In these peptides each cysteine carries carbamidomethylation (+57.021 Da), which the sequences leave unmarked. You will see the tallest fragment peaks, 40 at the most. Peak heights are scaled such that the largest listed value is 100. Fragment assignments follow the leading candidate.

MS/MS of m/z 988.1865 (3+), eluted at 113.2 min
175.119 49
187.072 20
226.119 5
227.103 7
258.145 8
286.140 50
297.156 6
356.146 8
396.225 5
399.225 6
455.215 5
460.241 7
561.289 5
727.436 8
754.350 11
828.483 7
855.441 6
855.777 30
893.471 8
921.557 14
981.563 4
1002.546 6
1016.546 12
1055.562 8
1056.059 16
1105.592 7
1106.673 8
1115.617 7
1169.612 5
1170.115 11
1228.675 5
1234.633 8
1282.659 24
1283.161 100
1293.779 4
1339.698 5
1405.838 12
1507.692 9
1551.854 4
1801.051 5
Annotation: 175.12 y1, 187.07 b2, 258.15 a3, 286.14 b3, 356.15 internal PEE, 399.23 b4, 455.22 internal PEEV, 921.56 y7, 1055.56 y18 2+, 1056.06 y18 2+ iso1, 1106.67 y9, 1169.61 y20 2+, 1170.12 y20 2+ iso1, 1282.66 y22 2+
Peptide matches:
1. GEVLPEEVTEESLEESVGKPLYLIFR (prob. 0.90)
Error: +5.2 ppm
Explained intensity: 44%
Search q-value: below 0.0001
Residues whose order the peaks leave open: G1-E2, P5-E6, E7-V8, T9-V17, G18-K19, P20-F25

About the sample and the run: The origin of the sample is Cricetulus griseus. The sample: strain: CHO-K1GS (non-antibody producing); material: cell pellet; medium: CD FortiCHO with 4 mM L-glutamine; treatment: cycloheximide before harvest; dose: 100 µg/ml for 5 min; time: 96 h (exponential phase). Digest: trypsin. The instrument in this experiment was Orbitrap Eclipse; ions were fragmented by HCD.